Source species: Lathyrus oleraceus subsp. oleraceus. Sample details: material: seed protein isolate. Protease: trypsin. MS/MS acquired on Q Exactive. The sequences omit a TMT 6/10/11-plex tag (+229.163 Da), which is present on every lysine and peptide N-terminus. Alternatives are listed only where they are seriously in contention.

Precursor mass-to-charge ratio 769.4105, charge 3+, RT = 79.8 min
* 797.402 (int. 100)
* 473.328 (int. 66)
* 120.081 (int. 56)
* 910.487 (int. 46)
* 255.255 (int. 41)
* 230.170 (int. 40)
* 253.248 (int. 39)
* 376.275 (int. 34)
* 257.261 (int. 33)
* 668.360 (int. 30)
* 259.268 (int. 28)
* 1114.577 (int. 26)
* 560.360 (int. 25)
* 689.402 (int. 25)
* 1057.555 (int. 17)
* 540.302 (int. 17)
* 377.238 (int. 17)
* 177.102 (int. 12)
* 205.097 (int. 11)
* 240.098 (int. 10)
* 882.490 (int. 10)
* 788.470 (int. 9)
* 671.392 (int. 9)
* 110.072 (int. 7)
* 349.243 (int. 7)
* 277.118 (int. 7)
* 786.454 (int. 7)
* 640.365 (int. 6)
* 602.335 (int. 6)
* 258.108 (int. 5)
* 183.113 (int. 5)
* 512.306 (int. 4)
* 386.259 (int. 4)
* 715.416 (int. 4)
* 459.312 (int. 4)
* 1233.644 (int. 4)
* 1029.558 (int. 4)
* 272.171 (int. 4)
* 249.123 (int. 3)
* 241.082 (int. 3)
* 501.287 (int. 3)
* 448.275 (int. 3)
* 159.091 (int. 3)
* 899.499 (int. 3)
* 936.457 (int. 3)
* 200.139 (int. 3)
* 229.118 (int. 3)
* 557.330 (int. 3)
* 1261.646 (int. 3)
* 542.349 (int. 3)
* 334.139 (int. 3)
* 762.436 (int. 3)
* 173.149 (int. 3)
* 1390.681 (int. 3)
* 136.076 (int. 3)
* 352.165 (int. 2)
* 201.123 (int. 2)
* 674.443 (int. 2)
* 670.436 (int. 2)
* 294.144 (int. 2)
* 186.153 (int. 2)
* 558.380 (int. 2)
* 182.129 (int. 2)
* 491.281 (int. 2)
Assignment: FYQEIFGFEQVESPK
Estimated confidence: 0.99
Alternative assignments: none found
Mods: only the fixed ones | Formula: C104[13C]8H162N20[15N]2O30 | Mass error: +2.6 ppm | Explained intensity: 74% | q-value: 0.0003 | Source protein: VOC domain-containing protein (KIW84_046429, A0A9D4XQY0) | Residues: 39-53 | Organism: Pisum sativum | Residues whose order the peaks leave open: none
Annotation: {"immonium F": 120.081, "immonium Y": 136.076, "internal FG-CO": 177.102, "internal VE-CO": 201.123, "internal FG": 205.097, "internal VE": 229.118, "cleaved tag": 230.170, "internal QE-H2O": 240.098, "internal FE-CO": 249.123, "internal QE": 258.108, "y3-NH3²⁺": 272.171, "internal FE": 277.118, "internal GFE": 334.139, "a1": 349.243, "internal FGF": 352.165, "y1": 376.275, "b1": 377.238, "y2": 473.328, "a2": 512.306, "b2": 540.302, "y3-H2O": 542.349, "y3": 560.360, "a3": 640.365, "b3": 668.360, "y4-H2O": 671.392, "y4": 689.402, "y5": 788.470, "b4": 797.402, "a5": 882.490, "y6-NH3": 899.499, "b5": 910.487, "a6": 1029.558, "b6": 1057.555, "b7": 1114.577, "a8": 1233.644, "b8": 1261.646, "b9": 1390.681}